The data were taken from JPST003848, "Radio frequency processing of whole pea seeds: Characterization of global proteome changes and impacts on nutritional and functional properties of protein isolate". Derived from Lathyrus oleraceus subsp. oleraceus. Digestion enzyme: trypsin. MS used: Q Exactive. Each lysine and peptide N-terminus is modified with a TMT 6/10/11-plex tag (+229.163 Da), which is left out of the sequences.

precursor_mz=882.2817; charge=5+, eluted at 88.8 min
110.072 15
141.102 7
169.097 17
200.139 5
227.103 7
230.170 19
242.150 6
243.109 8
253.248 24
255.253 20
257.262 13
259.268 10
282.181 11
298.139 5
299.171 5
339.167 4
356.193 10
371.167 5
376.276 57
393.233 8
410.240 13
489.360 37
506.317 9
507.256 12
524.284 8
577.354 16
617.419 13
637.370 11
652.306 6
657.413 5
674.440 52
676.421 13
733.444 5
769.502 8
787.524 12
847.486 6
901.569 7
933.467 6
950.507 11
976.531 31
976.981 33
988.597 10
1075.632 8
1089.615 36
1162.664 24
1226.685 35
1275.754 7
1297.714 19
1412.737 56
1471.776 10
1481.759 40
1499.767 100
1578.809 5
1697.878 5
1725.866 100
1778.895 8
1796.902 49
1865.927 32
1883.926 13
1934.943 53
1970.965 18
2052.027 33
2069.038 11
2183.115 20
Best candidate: YIAVGNEIHADSPEASSVLPALQNIQNAISSSNLGQIK
Assignment confidence: 0.99
Molecular formula: C187[13C]8H318N50[15N]2O63 | Monoisotopic mass: 4406.3487 Da | Precursor error: +5.3 ppm | Backbone bonds with an ion: 26 of 37 | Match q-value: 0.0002 | Source protein: glucan endo-1,3-beta-D-glucosidase (KIW84_074120, A0A9D4VQH9) | Location: 111-148 | Taxon: Pisum sativum
Labelled peaks:
110.072 → immonium H
141.102 → PA-CO internal
169.097 → PA internal
227.103 → PE internal
230.170 → whole tag
242.150 → LQ internal
243.109 → QN internal
282.181 → LPA internal
298.139 → PEA internal
299.171 → NAI internal
356.193 → LQN internal
376.276 → y1
393.233 → b1
410.240 → PALQ internal
489.360 → y2
506.317 → b2
524.284 → PALQN internal
577.354 → b3
617.419 → y3
637.370 → PALQNI internal
657.413 → y4-NH3
674.440 → y4
676.421 → b4
733.444 → b5
787.524 → y5
847.486 → b6
901.569 → y6
933.467 → b16-H2O²⁺
976.531 → b7
976.981 → b17-H2O²⁺
988.597 → y7
1075.632 → y8
1089.615 → b8
1162.664 → y9
1275.754 → y10
1297.714 → b10
1412.737 → b11
1471.776 → a12
1481.759 → b12-H2O
1499.767 → b12
1578.809 → b13-H2O
1697.878 → a14
1725.866 → b14
1778.895 → b15-H2O
1796.902 → b15
1865.927 → b16-H2O
1883.926 → b16
1970.965 → b17
2052.027 → b18-H2O
2183.115 → b19